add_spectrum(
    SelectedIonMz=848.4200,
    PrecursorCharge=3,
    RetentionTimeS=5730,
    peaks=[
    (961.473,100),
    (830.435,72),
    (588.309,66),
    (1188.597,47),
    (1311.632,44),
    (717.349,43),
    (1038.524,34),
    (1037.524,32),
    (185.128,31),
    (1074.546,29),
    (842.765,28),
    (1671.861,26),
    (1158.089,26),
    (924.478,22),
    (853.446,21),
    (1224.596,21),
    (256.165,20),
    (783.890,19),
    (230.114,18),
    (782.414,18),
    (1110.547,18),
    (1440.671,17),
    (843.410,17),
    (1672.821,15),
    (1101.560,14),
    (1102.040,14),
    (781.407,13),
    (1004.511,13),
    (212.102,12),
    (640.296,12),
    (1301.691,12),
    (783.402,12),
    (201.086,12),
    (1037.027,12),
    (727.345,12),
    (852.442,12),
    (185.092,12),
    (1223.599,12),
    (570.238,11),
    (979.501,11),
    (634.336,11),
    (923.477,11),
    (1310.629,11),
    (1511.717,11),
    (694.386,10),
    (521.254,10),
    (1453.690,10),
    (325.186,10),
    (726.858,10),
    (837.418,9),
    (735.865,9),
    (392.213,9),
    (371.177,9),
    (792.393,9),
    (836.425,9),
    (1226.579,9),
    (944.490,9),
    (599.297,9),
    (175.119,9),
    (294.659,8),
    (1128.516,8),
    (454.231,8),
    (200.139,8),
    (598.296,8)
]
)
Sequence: [Gln->pyro-Glu]-QTLEDASKPC[Carbamidomethyl]LINIM[Oxidation]IEPQSTR
Confidence: 65%
Other contenders: [Gln->pyro-Glu]-QTLEDASKP[Oxidation]C[Carbamidomethyl]LINIMIEPQSTR (prob. 25%)
Measured neutral mass: 2542.238 Da
Assigned peaks under the best match:
y1 175.119
y5 588.309
y5^2 294.659
y6 717.349
y7 830.435
b5 570.238
b11 1226.579
b13 1453.690
b13^2 727.345
b14^2 783.890
a2 185.092
int(PC[Carbamidomethyl]LIN) 598.296
Another precursor seems to contribute: ALAESWNAAFLESSAK/2 at m/z 847.92, with b2 185.128, b3 256.165, y4 392.213, y5 521.254, y6 634.336, y7 781.407, y8 852.442, y9 923.477, y10 1037.524, y11 1223.599, y12 1310.629

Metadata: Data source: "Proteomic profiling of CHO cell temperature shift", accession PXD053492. Organism(s): Cricetulus griseus. Experimental condition: strain: CHO-K1 (monoclonal antibody producing); material: cells; medium: SFM-II; treatment: temperature shift to 31 °C. The protein sample was treated with trypsin for digestion. The mass spectrometer used was Orbitrap Eclipse, with HCD as the fragmentation method.